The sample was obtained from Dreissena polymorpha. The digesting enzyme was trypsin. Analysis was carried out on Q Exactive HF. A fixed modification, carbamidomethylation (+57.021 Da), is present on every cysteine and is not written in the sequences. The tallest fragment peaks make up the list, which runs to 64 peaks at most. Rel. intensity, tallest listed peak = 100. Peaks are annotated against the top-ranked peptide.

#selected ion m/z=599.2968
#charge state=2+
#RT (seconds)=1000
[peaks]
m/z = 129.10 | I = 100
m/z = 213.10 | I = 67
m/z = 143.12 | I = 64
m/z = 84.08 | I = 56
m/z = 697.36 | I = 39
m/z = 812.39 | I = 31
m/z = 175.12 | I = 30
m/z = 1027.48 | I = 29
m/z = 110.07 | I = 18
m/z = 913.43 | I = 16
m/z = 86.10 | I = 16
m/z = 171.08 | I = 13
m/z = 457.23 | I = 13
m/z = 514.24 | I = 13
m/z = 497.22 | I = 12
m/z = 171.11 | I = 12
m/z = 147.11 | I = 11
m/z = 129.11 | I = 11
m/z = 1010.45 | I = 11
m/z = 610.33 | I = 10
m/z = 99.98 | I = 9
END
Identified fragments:
y1: 175.12
y5: 610.33
y6: 697.36
y7: 812.39
y8: 913.43
y8²⁺: 457.23
y9: 1027.48
y9²⁺: 514.24
b2: 171.11
y9-NH3: 1010.45
a2: 143.12
imm. K-NH3: 84.08
imm. L/I: 86.10
imm. R: 129.11
Candidate sequences: {"GLNTDSGKYSR": "very strong"}
Modifications: none | Calculated monoisotopic mass: 1196.5786 Da | Error: +0.4 ppm | Cleavages seen: 6 of 10 | Protein's organism: Dreissena polymorpha | Precursor neutral mass: 1196.579 Da